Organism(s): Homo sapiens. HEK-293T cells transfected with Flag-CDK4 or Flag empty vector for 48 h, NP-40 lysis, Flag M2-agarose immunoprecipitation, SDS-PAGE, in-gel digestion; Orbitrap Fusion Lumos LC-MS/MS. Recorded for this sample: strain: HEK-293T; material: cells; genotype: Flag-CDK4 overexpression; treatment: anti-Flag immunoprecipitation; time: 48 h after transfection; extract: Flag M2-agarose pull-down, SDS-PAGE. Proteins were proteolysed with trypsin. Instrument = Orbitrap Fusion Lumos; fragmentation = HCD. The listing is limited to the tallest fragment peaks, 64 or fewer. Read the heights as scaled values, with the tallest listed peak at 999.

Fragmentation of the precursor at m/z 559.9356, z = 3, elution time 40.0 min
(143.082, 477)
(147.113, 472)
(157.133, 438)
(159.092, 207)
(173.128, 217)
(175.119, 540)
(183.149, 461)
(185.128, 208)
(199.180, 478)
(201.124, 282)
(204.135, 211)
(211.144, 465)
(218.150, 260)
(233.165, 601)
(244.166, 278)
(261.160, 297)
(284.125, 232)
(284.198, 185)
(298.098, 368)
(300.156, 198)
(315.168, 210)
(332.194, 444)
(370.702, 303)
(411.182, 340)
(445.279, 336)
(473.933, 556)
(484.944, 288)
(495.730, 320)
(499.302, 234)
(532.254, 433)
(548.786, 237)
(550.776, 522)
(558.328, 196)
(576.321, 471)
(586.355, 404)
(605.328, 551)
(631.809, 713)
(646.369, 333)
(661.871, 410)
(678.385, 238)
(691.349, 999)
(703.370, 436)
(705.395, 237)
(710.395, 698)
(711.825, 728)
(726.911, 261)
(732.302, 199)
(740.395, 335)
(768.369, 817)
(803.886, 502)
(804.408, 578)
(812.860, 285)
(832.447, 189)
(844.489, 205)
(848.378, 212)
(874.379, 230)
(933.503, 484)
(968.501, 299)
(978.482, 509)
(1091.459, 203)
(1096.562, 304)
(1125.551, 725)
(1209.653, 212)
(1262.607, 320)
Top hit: AALC[Carbamidomethyl]HFC[Propionamide]IDMLNAK
Probability: 90%
Next best: none close
Elemental formula: C72H116N20O20S3
Theoretical neutral mass: 1676.7837 Da
Precursor mass error: +0.8 ppm
Bond coverage: 13 of 13
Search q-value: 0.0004
Taxon: Homo sapiens
Neutral mass: 1676.785 Da
Residues the ladder does not order: none
Matched peaks: 143.082 -> b2+; 147.113 -> y1+; 201.124 -> y2-NH3+; 218.150 -> y2+; 315.168 -> y3-NH3+; 332.194 -> y3+; 411.182 -> internal-LC[Carbamidomethyl]H; 445.279 -> y4+; 576.321 -> y5+; 631.809 -> y10++; 691.349 -> y6+; 711.825 -> y11++; 768.369 -> y12++; 803.886 -> y13++; 874.379 -> b7+; 978.482 -> y8+; 1125.551 -> y9+; 1262.607 -> y10+